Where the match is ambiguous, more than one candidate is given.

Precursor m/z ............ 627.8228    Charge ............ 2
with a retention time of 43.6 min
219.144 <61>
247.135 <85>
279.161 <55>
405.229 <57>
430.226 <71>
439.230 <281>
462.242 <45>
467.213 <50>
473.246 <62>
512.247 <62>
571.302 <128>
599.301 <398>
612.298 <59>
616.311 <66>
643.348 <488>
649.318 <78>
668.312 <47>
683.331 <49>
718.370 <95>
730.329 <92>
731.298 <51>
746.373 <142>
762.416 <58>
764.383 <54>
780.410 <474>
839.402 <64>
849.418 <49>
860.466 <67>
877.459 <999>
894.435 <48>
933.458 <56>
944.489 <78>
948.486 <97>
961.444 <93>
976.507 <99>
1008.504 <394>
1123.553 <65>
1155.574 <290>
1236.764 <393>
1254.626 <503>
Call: VFMPHGLGHFL - 99%
Elemental formula: C61H87N15O12S; Share of listed intensity explained: 71%; Bonds covered: 9 of 10; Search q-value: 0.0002; From protein: Xaa-Pro dipeptidase (PEPD, P12955); Residues: 362-372; Observed mass: 1253.631 Da; Order not fixed by the main ion series: G6-L7
Explained peaks: 877.459 = y8; 1254.626 = parent; 643.348 = y6; 780.410 = y7; 599.301 = int PHGLGH; 1008.504 = y9; 1155.574 = y10; 439.230 = y8++; 976.507 = b9; 948.486 = a9; 247.135 = b2; 1123.553 = b10; 839.402 = b8; 473.246 = y4; 219.144 = a2; 612.298 = b5; 279.161 = y2; 764.383 = b7-H2O; 462.242 = int PHGLG

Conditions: The sample analysed here came from Homo sapiens. The sample: material: pleural effusion cells; clinical group: epithelioid malignant pleural mesothelioma; extract: HLA class I peptides (W6/32 immunoprecipitation). Undigested sample; no protease applied. Note that the instrument was Bruker Daltonics timsTOF series.